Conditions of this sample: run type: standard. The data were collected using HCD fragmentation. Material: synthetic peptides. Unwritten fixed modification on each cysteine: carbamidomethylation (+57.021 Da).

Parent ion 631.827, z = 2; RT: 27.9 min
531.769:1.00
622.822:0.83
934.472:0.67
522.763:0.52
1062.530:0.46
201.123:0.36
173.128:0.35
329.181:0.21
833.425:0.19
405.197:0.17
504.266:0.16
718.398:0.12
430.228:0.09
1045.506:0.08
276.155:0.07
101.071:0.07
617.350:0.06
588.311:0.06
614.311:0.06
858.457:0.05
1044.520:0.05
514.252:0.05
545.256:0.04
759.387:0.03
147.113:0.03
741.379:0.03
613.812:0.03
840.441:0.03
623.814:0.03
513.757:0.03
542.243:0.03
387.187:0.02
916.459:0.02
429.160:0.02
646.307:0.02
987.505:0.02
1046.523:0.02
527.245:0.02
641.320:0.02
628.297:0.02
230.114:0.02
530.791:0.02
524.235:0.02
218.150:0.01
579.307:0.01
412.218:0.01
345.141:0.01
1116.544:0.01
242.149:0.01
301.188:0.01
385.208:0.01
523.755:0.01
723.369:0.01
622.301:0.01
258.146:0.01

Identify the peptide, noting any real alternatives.
SLQTDTIVEEK, probability 0.99

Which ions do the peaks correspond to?
mz,ion
101.071,immonium Q
147.113,y1
173.128,a2
201.123,b2
230.114,internal QT
242.149,internal LQ
258.146,y2-H2O
276.155,y2
301.188,a3
329.181,b3
345.141,internal QTD
387.187,y3-H2O
405.197,y3
412.218,b4-H2O
430.228,b4
504.266,y4
522.763,y9-H2O²⁺
527.245,b5-H2O
531.769,y9²⁺
545.256,b5
579.307,y10-H2O²⁺
588.311,y10²⁺
617.350,y5
622.822,p-H2O²⁺
628.297,b6-H2O
646.307,b6
718.398,y6
741.379,b7-H2O
759.387,b7
833.425,y7
840.441,b8-H2O
858.457,b8
916.459,y8-H2O
934.472,y8
987.505,b9
1044.520,y9-H2O
1045.506,y9-NH3
1062.530,y9
1116.544,b10

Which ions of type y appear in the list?
y1, y2, y3, y4, y5, y6, y7, y8, y9 and y10.

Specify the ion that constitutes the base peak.
What appears at m/z 531.769 is y9²⁺, namely the last 9 residues (QTDTIVEEK), charge 2+.